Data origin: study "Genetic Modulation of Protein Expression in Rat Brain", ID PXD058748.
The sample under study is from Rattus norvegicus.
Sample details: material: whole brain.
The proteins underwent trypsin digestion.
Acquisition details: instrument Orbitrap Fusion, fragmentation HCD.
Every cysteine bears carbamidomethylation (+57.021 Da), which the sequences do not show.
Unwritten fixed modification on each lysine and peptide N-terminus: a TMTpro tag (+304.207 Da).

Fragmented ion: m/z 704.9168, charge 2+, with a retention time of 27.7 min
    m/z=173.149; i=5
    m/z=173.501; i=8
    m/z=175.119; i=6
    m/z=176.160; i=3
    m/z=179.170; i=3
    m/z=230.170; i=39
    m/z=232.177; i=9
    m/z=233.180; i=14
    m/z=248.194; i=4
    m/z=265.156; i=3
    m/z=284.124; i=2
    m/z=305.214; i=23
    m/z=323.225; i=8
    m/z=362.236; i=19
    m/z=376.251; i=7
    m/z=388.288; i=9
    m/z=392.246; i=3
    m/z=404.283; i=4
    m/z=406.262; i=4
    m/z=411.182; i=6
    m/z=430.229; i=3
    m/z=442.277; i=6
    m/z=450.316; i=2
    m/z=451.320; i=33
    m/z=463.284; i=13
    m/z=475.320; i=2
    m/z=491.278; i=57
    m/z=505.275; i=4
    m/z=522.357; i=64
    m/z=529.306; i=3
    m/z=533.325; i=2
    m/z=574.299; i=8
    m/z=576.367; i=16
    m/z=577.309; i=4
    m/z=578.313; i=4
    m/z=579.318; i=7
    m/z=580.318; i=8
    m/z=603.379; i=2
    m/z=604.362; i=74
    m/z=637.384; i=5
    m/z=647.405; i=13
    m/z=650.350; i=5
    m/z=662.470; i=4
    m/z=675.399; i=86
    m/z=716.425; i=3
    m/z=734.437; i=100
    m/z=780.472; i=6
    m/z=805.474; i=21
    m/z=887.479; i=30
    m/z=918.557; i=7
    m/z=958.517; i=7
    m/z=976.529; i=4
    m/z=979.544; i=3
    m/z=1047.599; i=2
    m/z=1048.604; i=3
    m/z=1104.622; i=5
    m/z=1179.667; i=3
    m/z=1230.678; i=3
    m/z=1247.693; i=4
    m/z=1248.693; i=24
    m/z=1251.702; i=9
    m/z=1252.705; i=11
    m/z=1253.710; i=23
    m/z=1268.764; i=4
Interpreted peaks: 451.32 [y1 +K]; 522.36 [y2 +A]; 637.38 [y3 +D]; 734.44 [y4 +P]; 805.47 [y5 +A]; 918.56 [y6 +L]; 1047.60 [y7 +E]; 362.24 [b1 +G]; 491.28 [b2 +E]; 604.36 [b3 +L]; 675.40 [b4 +A]; 887.48 [b6 +PD]; 958.52 [b7 +A]; 716.43 [y4-H2O]; 463.28 [a2]; 576.37 [a3]; 647.41 [a4]; 284.12 [internal APD]; 305.21 [tag ion]; 1048.60 [y7 13C]
Proposed peptide: GELAPDAK - almost certain, 99%
Mods: only the fixed ones; Elemental formula: C50[13C]14H107N11[15N]4O19; Calculated mass: 1407.8219 Da; Precursor mass error: -2.0 ppm; Bond coverage: 7 of 7; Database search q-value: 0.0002; Protein: Galectin-1 (Lgals1, P11762); Protein positions: 22-29; Organism: Rattus norvegicus; Measured neutral mass: 1407.819 Da